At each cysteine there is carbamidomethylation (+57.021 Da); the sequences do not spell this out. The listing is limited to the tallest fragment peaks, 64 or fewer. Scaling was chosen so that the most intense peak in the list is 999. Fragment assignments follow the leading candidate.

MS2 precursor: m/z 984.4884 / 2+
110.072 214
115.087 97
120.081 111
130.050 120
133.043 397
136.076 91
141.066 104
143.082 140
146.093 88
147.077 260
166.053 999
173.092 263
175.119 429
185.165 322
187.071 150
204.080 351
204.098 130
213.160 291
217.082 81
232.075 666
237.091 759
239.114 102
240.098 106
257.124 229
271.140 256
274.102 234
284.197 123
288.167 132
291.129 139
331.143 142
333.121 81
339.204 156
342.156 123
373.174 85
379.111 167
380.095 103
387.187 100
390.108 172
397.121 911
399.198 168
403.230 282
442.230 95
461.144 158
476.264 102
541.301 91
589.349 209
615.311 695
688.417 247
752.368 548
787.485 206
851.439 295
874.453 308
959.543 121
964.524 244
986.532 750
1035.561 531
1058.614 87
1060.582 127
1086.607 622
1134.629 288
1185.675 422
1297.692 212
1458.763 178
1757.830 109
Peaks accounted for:
166.053  y1
237.091  y2
397.121  y3
143.082  b2
271.140  b3
399.198  b4
874.453  b8
1086.607  b10
1185.675  b11
1458.763  b14
173.092  y2-CH4SO
333.121  y3-CH4SO
379.111  y3-H2O
115.087  a2
1058.614  a10
274.102  int SEG
331.143  int GIC
339.204  int QPL
373.174  int VSEG
387.187  int SEGI
476.264  int PLQH
589.349  int PLQHL
688.417  int PLQHLV
110.072  H immonium
133.043  C(cam) immonium
Likeliest peptide: AAQQPLQHLVVSEGICAM[+15.9949], probability 99%
Modified residues: oxidation on M18
Chemical formula: C83H138N24O27S2
Theoretical neutral mass: 1966.9605 Da
Error: +0.9 ppm
Intensity explained: 44%
Cleavages seen: 10 of 17
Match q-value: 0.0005
Observed mass: 1966.962 Da
Order not fixed by the main ion series: P5-H8, L9-V10, S12-G14

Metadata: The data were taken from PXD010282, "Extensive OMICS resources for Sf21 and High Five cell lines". Species in the dataset: Spodoptera frugiperda and Trichoplusia ni. The sample: strain: Sf21; material: cells; extract: tryptic peptides, high pH reversed-phase prefractionated; method: MaxQuant Andromeda peak list, HCD FTMS. Peptides were produced with trypsin as the protease. Processing: isotope clusters collapsed and converted to charge 1; other peaks left as measured.